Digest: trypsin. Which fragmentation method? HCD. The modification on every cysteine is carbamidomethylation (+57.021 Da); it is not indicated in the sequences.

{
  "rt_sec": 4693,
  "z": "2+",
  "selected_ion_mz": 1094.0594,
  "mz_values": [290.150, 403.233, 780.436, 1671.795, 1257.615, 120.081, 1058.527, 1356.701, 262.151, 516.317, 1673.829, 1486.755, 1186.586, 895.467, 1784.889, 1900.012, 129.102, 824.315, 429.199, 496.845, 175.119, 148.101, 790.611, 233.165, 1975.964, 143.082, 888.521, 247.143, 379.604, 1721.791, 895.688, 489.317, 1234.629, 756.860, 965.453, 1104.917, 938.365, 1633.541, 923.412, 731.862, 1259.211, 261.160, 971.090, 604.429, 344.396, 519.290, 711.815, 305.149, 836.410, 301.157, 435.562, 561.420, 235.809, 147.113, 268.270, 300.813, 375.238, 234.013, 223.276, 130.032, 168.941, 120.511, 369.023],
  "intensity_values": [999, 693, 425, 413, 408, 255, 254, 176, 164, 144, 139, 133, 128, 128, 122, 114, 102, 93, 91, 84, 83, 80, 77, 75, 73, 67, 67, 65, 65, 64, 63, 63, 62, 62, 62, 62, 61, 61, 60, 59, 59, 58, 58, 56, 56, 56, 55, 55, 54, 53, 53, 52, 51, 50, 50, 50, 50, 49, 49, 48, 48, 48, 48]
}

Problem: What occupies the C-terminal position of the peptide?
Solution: Arginine, symbol R.

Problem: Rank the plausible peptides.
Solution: [Carbamyl]-VFLLGEEVAQYDGAYKVSR, probability 99%

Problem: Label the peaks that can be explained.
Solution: 175.119 -> y1, 262.151 -> y2, 489.317 -> y4, 780.436 -> y7, 895.467 -> y8, 1058.527 -> y9, 1186.586 -> y10, 1257.615 -> y11, 1356.701 -> y12, 1671.795 -> y15, 836.410 -> y15++, 1784.889 -> y16, 143.082 -> b1, 290.150 -> b2, 403.233 -> b3, 516.317 -> b4, 375.238 -> a3, 233.165 -> FL-CO internal, 261.160 -> FL internal, 429.199 -> LGEE internal, 120.081 -> immonium F